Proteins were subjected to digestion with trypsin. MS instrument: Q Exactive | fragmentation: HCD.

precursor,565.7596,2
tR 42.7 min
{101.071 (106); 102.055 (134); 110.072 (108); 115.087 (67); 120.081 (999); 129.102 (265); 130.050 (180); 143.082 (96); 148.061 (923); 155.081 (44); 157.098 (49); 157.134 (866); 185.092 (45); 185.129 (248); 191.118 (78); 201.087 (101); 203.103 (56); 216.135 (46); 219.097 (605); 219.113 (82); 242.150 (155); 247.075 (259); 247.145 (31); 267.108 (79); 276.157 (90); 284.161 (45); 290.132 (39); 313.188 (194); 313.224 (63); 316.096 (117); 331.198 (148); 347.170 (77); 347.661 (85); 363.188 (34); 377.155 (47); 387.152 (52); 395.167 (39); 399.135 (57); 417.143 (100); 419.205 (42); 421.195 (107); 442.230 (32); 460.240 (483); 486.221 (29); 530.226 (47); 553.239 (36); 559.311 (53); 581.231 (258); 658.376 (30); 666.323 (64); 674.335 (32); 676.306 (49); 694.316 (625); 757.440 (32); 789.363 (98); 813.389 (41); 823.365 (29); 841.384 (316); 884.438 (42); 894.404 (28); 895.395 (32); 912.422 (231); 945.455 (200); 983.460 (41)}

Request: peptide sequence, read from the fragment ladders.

Precursor m/z 565.7596, charge 2+, neutral mass 1129.505 Da.

y series from the C-terminal end, starting value H2O + H+ (19.018):
y1 148.061: +129.043 = E
y2 219.097: +71.036 = A
y3 290.132: +71.035 = A
The gap from the last y ion to the whole peptide (MH+) is 840.38, which corresponds to residues left unassigned

Stepping through the b ions from the N-terminus, beginning from a proton (1.007):
b2 267.108: +266.101 = a gap that could be E + H
b3 395.167: +128.059 = Q
b 581.231: +186.064 = a gap that could be W, or A + D, or E + G
b 694.316: +113.085 = L/I
b 841.384: +147.068 = F
b 912.422: +71.038 = A
b 983.460: +71.038 = A
Last b ion to whole peptide (MH+, less water): 129.04 = E

Result: (266.101 Da)Q(186.064 Da)LFAAE, incomplete where a mass is shown. I and L are not distinguished.

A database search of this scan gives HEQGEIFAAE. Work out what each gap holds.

Gap 266.101 -> HE (266.102)
Gap 186.064 -> GE (186.064)
Peptide mass: 1129.504 Da (calculated).

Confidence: secure
Annotation: F immonium (120.081) | y1+ (148.061) | b6+ (694.316) | y2+ (219.097) | b7+ (841.384) | b5+ (581.231) | b8+ (912.422) | y1-H2O+ (130.050) | E immonium (102.055) | H immonium (110.072) | b7++ (421.195) | Q immonium (101.071) | y2-H2O+ (201.087) | int. AA (143.082) | b6++ (347.661) | int. FA (219.113) | b2+ (267.108) | int. FA-CO (191.118) | int. AA-CO (115.087) | a6+ (666.323) | b6-H2O+ (676.306) | b3-H2O+ (377.155) | b9+ (983.460) | a7+ (813.389) | b3+ (395.167) | y3+ (290.132) | a5+ (553.239) | b8-NH3+ (895.395) | b8-H2O+ (894.404)